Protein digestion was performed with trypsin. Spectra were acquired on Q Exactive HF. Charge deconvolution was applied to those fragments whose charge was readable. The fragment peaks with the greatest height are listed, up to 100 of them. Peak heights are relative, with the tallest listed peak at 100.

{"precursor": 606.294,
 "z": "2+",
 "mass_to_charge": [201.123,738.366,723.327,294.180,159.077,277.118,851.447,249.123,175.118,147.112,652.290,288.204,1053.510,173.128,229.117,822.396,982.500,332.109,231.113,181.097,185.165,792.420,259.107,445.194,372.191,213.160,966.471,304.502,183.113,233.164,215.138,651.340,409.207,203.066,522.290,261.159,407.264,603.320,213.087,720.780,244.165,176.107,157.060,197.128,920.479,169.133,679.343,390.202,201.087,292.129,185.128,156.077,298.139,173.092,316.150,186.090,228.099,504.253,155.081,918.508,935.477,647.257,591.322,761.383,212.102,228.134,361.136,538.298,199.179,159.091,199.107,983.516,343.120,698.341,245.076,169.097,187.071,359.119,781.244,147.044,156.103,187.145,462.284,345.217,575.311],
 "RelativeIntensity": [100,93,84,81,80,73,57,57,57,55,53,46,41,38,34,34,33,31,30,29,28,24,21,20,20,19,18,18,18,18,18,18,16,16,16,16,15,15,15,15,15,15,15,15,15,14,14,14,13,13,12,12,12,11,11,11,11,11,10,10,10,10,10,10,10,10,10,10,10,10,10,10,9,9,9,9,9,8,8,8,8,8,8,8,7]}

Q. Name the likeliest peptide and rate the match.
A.
- SASDLSEDLFK (prob. 0.99)

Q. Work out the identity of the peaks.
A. 147.112 y1; 159.077 b2; 228.099 b3-H2O; 294.180 y2; 298.139 int(SDL-H2O); 316.150 int(SDL); 332.109 int(SED); 343.120 b4-H2O; 361.136 b4; 407.264 y3; 445.194 int(DLSE); 522.290 y4; 651.340 y5; 738.366 y6; 851.447 y7; 966.471 y8; 1053.510 y9

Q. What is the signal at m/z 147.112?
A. The peak at m/z 147.112 belongs to y1, i.e. the last residue (K), charge 1+.

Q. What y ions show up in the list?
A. y1, y2, y3, y4, y5, y6, y7, y8 and y9.

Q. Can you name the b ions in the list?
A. b2 and b4.